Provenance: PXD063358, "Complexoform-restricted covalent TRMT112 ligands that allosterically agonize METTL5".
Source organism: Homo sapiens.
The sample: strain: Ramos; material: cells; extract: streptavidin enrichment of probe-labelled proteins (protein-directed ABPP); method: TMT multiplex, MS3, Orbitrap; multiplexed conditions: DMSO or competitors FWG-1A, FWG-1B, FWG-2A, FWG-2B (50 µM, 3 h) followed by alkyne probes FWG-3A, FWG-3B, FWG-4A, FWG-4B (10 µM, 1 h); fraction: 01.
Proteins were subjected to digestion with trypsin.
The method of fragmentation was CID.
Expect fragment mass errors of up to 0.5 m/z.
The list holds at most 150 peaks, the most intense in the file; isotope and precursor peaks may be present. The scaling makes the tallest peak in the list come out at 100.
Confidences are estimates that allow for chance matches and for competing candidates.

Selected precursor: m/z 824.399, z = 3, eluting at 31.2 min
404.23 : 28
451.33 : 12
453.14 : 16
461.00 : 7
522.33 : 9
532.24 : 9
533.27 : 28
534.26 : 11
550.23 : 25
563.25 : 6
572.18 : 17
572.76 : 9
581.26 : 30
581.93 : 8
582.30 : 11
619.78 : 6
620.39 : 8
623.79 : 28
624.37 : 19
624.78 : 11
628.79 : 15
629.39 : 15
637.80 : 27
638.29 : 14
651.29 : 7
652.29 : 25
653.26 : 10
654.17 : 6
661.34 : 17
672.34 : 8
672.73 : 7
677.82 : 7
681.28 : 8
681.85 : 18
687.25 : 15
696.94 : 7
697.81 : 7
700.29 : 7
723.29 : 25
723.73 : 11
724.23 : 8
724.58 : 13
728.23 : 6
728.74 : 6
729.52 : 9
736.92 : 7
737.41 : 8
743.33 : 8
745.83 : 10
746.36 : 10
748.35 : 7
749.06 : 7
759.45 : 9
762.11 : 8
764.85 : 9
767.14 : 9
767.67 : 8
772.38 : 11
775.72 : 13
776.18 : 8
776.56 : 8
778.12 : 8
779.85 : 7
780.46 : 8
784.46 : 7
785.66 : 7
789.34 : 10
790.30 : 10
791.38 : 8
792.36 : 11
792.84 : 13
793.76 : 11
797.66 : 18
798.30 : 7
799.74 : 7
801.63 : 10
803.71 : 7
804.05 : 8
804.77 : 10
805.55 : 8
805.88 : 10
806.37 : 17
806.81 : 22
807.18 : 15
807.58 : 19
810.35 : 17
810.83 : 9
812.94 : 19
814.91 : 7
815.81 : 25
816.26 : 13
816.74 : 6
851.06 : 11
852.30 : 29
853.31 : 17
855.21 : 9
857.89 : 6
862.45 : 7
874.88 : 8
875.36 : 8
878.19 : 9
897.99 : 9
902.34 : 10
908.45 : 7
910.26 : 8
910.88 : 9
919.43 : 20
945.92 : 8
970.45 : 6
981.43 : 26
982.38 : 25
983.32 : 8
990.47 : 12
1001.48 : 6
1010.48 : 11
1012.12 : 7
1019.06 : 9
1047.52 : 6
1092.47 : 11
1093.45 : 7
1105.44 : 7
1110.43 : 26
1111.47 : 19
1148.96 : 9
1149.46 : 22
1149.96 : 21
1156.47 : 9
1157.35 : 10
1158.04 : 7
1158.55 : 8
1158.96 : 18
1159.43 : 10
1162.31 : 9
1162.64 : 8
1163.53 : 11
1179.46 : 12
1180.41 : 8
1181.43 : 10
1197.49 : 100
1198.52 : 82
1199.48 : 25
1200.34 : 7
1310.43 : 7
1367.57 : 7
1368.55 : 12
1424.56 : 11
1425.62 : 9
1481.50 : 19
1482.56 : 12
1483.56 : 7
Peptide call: VEK(+304.21)EEAGGGISEEEAAQYDR
Confidence: 0.99
Competing matches: none
Mods: a TMTpro tag on K3
Backbone bonds with an ion: 14 of 19
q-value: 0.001
Species: Homo sapiens
Order not shown by the fragments: V1-K3, G9-I10, Y18-D19
Marked peaks: 453.14 [y3]; 563.25 [y4-H2O]; 581.26 [y4]; 637.80 [b10++]; 652.29 [y5]; 653.26 [y5 13C]; 661.34 [b3]; 723.29 [y6]; 745.83 [b12++]; 772.38 [b4-H2O]; 810.35 [b13++]; 852.30 [y7]; 853.31 [y7 13C]; 874.88 [b14++]; 919.43 [b5]; 945.92 [b16++]; 981.43 [y8]; 990.47 [b6]; 1047.52 [b7]; 1092.47 [y9-H2O]; 1110.43 [y9]; 1111.47 [y9 13C]; 1148.96 [b19++]; 1197.49 [y10]; 1198.52 [y10 13C]; 1367.57 [y12]; 1424.56 [y13]; 1425.62 [y13 13C]